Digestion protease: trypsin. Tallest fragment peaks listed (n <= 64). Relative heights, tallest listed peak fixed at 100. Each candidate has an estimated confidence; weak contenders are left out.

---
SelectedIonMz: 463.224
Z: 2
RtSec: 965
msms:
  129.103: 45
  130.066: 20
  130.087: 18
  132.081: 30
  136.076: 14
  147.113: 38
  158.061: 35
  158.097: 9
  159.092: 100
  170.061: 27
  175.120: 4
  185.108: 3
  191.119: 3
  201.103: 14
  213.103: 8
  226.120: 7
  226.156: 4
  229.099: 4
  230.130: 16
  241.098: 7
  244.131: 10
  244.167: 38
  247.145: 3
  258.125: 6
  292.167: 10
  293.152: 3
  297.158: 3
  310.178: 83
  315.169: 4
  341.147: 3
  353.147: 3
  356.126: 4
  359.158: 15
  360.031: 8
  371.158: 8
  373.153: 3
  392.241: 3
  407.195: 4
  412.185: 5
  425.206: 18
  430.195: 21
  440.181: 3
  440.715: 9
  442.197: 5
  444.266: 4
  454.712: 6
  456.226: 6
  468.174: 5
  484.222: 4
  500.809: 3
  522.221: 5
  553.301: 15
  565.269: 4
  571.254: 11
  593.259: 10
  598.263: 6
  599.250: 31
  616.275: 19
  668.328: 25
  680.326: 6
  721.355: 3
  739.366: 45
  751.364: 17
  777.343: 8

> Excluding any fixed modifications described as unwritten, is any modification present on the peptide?
The answer is no.

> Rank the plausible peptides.
WADKDYK - 99%

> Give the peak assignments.
mz,ion
147.113,y1 +K
310.178,y2 +Y
425.206,y3 +D
553.301,y4 +K
668.328,y5 +D
739.366,y6 +A
258.125,b2 +WA
373.153,b3 +D
616.275,b5 +KD
129.103,y1-H2O
130.087,y1-NH3
292.167,y2-H2O
293.152,y2-NH3
407.195,y3-H2O
721.355,y6-H2O
484.222,b4-NH3
598.263,b5-H2O
599.250,b5-NH3
230.130,a2
454.712,p-NH3++
244.131,internal DK
315.169,internal ADK
359.158,internal DKD
430.195,internal ADKD
522.221,internal DKDY
136.076,Y immonium
159.092,W immonium

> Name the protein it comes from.
Small ribosomal subunit protein uS12 (RpS23, Q8T3U2), residues 22 to 28.

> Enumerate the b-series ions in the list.
b2, b3 and b5.